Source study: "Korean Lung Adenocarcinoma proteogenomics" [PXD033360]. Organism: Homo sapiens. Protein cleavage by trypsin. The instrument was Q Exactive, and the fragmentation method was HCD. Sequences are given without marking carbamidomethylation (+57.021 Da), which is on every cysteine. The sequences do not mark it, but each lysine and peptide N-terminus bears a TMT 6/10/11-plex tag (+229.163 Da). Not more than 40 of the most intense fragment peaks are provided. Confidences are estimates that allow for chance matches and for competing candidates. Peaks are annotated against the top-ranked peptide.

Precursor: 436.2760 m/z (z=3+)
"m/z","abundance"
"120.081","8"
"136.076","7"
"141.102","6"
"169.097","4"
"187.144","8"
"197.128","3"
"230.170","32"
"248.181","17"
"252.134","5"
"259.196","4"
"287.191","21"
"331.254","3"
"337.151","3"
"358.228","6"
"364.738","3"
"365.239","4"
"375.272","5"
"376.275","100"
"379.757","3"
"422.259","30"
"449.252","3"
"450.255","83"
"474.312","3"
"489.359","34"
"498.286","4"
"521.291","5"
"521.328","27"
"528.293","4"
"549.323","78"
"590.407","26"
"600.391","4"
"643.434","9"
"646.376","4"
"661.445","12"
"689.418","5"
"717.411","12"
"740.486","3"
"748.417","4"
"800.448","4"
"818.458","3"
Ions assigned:
y1: 376.275
y2: 489.359
y3: 590.407
y4: 661.445
b1: 287.191
b2: 450.255
b3: 549.323
b4: 646.376
b5: 717.411
b6: 818.458
y4-18: 643.434
y5-18: 740.486
b6-18: 800.448
a1: 259.196
a2: 422.259
a3: 521.328
a5: 689.418
PA-28 internal: 141.102
PA internal: 169.097
VP internal: 197.128
Y immonium: 136.076
tag ion: 230.170
Possible identities:
1. GYVPATIK | 99%
Molecular formula: C56[13C]8H105N11[15N]2O15
Matched intensity: 84%
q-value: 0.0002
Protein match: Signal transducer and activator of transcription 6 (STAT6, P42226)
Location: 640-647
Species: Homo sapiens
Measured neutral mass: 1305.806 Da
Order taken from the database: none